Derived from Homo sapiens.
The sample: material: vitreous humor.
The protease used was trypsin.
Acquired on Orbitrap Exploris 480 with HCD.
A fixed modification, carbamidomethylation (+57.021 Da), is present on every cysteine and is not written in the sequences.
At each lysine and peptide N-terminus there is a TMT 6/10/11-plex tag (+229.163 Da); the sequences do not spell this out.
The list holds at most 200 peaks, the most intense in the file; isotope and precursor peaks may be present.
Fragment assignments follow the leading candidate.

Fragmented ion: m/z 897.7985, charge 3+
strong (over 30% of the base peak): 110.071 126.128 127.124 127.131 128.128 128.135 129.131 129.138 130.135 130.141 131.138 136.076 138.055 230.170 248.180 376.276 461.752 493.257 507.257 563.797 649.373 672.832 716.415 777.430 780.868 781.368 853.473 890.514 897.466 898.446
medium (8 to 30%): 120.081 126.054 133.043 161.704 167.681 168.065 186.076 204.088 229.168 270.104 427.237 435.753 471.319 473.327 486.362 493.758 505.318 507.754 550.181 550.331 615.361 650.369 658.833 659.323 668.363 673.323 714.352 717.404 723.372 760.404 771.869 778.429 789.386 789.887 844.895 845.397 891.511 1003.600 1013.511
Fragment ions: y1 376.276, y2 505.318, y4 649.373, y5 777.430, y6 890.514, y7 1003.600, b4 615.361, b5 716.415, b6 853.473, b6++ 427.237, b7 1013.511, b7++ 507.257, b8++ 563.797, b9++ 672.832, b11++ 780.868, b12++ 844.895, y5-NH3 760.404, b10-H2O++ 714.352, b11-H2O++ 771.869, Imm-H 110.071, Imm-C(cam) 133.043, cleaved tag 230.170, tag reporter 126.128, tag reporter 127.124, tag reporter 127.131, tag reporter 128.128, tag reporter 128.135, tag reporter 129.131, tag reporter 129.138, tag reporter 130.135, tag reporter 130.141, tag reporter 131.138, y5 iso1 778.429, b11++ iso1 781.368, b12++ iso1 845.397, y6 iso1 891.511
Candidate peptides:
1. LQSGTHCLW[+31.9898]TDQLLQGSEK 0.90
Modifications: dioxidation on W9; Elemental formula: C110[13C]8H189N29[15N]2O38S; Theoretical neutral mass: 2690.3740 Da; Intensity explained: 70%; Protein match: Metalloproteinase inhibitor 1 (TIMP1, P01033); Location: 162-180